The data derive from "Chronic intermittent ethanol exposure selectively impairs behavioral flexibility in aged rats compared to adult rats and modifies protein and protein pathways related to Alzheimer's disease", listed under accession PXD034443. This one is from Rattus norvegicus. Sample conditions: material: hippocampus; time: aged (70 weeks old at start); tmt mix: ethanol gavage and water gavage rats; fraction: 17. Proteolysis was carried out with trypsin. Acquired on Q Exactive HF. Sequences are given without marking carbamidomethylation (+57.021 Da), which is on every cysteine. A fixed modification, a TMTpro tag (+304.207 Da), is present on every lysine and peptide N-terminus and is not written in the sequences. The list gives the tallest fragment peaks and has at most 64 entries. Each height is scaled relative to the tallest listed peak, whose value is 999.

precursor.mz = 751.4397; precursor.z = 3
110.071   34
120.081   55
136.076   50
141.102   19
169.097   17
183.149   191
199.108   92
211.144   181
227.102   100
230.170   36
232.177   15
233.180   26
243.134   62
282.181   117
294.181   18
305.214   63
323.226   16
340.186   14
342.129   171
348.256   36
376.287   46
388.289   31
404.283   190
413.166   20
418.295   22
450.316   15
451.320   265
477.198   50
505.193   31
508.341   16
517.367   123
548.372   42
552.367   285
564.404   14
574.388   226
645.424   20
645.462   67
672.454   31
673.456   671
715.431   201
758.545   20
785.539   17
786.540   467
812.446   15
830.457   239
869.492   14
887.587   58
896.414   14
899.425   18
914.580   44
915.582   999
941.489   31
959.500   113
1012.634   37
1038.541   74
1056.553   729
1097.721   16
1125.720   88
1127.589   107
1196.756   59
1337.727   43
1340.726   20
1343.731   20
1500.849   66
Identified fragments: 915.58 = b6, 1056.55 = y6, 673.46 = b4, 786.54 = b5, 552.37 = y2, 451.32 = y1, 830.46 = y4, 574.39 = b3, 715.43 = y3, 183.15 = int PL-CO, 404.28 = b1, 211.14 = int PL, 342.13 = int PED, 517.37 = b2, 282.18 = int PLA, 959.50 = y5, 1127.59 = y7, 227.10 = int EP, 199.11 = int EP-CO, 1125.72 = b8, 1038.54 = y6-H2O, 645.46 = a4, 305.21 = intact tag, 243.13 = int LE, 1196.76 = b9, 887.59 = a6, 136.08 = Y immonium, 376.29 = a1, 1337.73 = y9, 1012.63 = b7, 505.19 = int PEDY, 941.49 = y5-H2O, 413.17 = int APED, 758.55 = a5, 141.10 = int AP-CO, 169.10 = int AP, 1097.72 = a8, 812.45 = y4-H2O, 340.19 = int LEP
Interpretation: VIGVLEPLAPEDYTK
Certainty: confident
Next best: nothing close
Modifications: only the fixed ones
Calculated monoisotopic mass: 2251.2961 Da
Precursor mass error: +0.5 ppm
Taxon: Rattus norvegicus
Precursor neutral mass: 2251.297 Da
Order taken from the database: none